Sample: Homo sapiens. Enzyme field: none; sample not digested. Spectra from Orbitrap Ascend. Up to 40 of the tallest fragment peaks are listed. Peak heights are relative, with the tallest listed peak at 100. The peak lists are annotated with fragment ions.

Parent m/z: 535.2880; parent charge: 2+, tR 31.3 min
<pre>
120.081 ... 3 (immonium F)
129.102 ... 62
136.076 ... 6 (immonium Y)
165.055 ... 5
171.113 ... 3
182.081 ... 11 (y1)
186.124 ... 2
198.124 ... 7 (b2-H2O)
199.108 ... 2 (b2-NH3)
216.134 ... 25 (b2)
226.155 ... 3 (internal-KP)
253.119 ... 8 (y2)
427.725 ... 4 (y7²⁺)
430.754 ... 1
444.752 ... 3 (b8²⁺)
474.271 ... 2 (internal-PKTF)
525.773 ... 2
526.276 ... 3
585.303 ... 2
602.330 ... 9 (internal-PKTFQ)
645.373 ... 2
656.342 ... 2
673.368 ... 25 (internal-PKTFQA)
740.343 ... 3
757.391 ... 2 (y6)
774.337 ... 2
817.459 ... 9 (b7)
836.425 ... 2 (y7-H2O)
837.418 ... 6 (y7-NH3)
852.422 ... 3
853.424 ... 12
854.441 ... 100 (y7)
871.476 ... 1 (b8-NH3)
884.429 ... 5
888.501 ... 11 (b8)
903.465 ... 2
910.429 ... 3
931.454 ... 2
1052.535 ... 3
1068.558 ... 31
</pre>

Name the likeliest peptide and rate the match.
SKPKTFQAY
Assignment confidence: 98%

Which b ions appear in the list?
b2, b7 and b8.